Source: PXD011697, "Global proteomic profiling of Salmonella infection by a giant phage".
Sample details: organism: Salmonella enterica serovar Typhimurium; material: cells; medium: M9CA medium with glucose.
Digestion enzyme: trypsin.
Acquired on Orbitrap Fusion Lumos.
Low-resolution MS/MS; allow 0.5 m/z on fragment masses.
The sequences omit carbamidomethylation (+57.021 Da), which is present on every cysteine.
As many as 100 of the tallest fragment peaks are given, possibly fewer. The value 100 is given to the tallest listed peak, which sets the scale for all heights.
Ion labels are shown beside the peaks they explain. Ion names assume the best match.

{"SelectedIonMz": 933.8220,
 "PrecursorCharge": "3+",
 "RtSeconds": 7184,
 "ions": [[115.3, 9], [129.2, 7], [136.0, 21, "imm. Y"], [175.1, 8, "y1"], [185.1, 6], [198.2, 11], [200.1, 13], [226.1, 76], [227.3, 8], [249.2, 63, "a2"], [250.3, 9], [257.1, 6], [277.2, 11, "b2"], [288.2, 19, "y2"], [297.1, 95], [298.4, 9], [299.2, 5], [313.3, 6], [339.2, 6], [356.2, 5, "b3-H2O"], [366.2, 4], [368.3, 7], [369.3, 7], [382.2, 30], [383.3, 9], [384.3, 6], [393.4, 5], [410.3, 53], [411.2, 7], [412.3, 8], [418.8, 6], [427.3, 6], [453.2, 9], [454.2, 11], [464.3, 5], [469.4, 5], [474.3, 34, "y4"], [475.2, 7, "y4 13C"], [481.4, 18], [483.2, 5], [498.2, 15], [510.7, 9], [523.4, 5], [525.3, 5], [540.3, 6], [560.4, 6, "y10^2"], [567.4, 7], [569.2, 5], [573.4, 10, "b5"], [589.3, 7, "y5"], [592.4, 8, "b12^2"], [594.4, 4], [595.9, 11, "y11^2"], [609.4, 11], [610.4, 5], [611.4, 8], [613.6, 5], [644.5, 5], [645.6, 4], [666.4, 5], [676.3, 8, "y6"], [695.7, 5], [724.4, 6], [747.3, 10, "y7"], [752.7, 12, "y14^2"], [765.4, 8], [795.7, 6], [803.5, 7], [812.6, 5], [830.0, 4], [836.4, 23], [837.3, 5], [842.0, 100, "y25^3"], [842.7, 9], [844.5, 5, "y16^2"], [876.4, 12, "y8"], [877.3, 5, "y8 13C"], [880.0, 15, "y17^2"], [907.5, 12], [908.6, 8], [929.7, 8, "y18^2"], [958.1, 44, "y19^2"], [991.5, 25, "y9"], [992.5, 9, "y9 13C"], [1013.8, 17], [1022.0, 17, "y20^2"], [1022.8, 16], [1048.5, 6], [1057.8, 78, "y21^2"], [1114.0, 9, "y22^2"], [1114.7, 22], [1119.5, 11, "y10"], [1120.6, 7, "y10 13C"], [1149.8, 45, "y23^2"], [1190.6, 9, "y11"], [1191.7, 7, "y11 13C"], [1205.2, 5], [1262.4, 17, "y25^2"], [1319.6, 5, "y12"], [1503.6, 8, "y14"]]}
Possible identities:
1. YIPQAIAQGVAAIIAEAKDEASDGEIR | 0.98
Modified residues: none
Molecular formula: C122H199N33O42
Error: -0.3 ppm
Share of listed intensity explained: 48%
Bonds covered: 22 of 26
Order not fixed by the main ion series: Y1-I2, P3-Q4, I14-A15, G24-E25